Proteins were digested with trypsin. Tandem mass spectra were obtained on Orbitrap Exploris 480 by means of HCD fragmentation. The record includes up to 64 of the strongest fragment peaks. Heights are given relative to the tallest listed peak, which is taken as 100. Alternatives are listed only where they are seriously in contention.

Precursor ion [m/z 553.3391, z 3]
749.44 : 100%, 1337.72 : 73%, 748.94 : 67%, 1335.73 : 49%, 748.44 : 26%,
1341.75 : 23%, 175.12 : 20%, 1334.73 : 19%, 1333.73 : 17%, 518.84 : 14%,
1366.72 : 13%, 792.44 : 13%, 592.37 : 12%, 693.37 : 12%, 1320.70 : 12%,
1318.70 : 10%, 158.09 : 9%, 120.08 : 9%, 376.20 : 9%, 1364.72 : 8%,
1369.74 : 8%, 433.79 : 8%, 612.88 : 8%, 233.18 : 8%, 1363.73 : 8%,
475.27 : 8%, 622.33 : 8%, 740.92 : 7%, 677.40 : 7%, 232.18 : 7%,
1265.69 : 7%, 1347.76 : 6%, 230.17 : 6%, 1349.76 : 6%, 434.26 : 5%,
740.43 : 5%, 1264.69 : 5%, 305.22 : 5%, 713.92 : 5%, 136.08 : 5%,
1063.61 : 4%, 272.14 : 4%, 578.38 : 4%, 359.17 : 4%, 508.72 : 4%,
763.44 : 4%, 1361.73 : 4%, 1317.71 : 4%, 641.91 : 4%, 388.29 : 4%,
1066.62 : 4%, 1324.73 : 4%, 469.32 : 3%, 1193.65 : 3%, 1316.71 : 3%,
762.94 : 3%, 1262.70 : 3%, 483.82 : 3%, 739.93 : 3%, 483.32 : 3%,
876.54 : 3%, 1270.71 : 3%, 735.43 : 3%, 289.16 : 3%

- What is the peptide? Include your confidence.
  (tmtpro)-EK(tmtpro)VAFVSGGR
Posterior probability: 0.99

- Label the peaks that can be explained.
  175.12: y1 +R, 289.16: y3 +GG, 376.20: y4 +S, 475.27: y5 +V, 622.33: y6 +F, 693.37: y7 +A, 792.44: y8 +V, 612.88: y9^2 +K(tmtpro), 434.26: b1 +(tmtpro)-E, 433.79: b2^2 +K(tmtpro), 483.32: b3^2 +V, 518.84: b4^2 +A, 592.37: b5^2 +F, 641.91: b6^2 +V, 158.09: y1-17, 272.14: y3-17, 359.17: y4-17, 120.08: imm F, 305.22: tag ion, 483.82: b3^2 isotope

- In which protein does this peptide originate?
  Kalirin (Kalrn, A2CG49), residues 23 to 32.

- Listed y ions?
  y1, y3, y4, y5, y6, y7, y8 and y9.

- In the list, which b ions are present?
  b1, b2, b3, b4, b5 and b6.

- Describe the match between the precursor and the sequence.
  The m/z calculates to 553.3342, so the error is +8.8 ppm.